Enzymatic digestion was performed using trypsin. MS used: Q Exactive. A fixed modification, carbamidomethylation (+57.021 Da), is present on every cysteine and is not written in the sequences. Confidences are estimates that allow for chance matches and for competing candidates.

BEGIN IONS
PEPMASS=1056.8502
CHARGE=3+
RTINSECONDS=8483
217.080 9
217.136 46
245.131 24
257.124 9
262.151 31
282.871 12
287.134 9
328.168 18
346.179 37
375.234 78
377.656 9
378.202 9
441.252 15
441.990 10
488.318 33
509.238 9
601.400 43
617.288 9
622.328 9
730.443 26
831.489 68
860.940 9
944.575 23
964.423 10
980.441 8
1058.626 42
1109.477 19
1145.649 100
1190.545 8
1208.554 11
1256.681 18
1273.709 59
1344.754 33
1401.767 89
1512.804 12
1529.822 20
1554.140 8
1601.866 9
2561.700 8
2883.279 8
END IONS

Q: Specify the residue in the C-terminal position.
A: Arginine, R.

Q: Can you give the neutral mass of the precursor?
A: Multiplying (m/z − 1.00728) by 3 gives a neutral mass of 3167.529 Da.

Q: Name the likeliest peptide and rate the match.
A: MITLYDNEEVGSESAQGAQSNLTELILSR - 99%

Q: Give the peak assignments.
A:
1145.649 → y_10
1401.767 → y_13
375.234 → y_3
831.489 → y_7
1273.709 → y_11
217.136 → a_2
601.400 → y_5
1058.626 → y_9
346.179 → b_3
1344.754 → y_12
488.318 → y_4
262.151 → y_2
730.443 → y_6
245.131 → b_2
944.575 → y_8
1529.822 → y_14
1109.477 → b_9
328.168 → b_3-18
1256.681 → y_11-17
441.252 → b_4-18
1512.804 → y_14-17
1208.554 → b_10
217.080 → internal SE
287.134 → internal SAQ
622.328 → b_5
378.202 → internal TLY
257.124 → internal AQG
980.441 → b_8
1190.545 → b_10-18

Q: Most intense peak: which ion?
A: It is y_10 at m/z 1145.649: the last 10 residues (SNLTELILSR), charge 1+.